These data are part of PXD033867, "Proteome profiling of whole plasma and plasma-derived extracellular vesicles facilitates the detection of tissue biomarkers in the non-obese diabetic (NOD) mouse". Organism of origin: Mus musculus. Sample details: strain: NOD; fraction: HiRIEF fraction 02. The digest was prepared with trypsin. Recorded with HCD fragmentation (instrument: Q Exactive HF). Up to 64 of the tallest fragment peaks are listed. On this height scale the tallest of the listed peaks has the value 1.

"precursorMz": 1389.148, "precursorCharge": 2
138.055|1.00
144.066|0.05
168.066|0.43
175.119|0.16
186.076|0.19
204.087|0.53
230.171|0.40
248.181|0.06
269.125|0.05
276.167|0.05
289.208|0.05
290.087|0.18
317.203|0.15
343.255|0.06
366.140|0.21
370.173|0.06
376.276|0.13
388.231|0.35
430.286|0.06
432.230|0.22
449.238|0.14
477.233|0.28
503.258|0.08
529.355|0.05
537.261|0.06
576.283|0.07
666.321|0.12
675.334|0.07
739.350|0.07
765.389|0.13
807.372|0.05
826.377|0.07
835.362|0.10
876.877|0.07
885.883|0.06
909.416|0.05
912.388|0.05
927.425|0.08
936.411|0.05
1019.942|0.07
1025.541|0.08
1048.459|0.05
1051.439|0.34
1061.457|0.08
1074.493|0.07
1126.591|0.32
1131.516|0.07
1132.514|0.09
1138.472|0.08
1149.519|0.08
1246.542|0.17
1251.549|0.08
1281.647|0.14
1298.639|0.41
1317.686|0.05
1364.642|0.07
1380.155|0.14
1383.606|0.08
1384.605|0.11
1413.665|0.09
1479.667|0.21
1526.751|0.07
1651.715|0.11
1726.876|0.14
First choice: (+229.16)-SC(+57.02)PTC(+57.02)TDSLLN(+0.98)GDFTIVYDVNR
Est. probability: 99%
Not ruled out: none
Chemical formula: C115[13C]4H186N29[15N]O42S2
Intensity explained: 45%
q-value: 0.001
Organism: Mus musculus
Fragment assignments: 175.119 is y1 +R, 388.231 is y3 +VN, 503.258 is y4 +D, 666.321 is y5 +Y, 765.389 is y6 +V, 1126.591 is y9 +FTI, 1298.639 is y11 +GD, 1413.665 is y12 +N(+0.98), 1526.751 is y13 +L, 1726.876 is y15 +SL, 317.203 is b1 +(+229.16)-S, 477.233 is b2 +C(+57.02), 675.334 is b4 +PT, 835.362 is b5 +C(+57.02), 936.411 is b6 +T, 1051.439 is b7 +D, 1138.472 is b8 +S, 1251.549 is b9 +L, 1364.642 is b10 +L, 1479.667 is b11 +N(+0.98), 1651.715 is b13 +GD, 289.208 is a1, 449.238 is a2, 807.372 is a5, 1380.155 is prec-H2O^2+, 230.171 is tag ion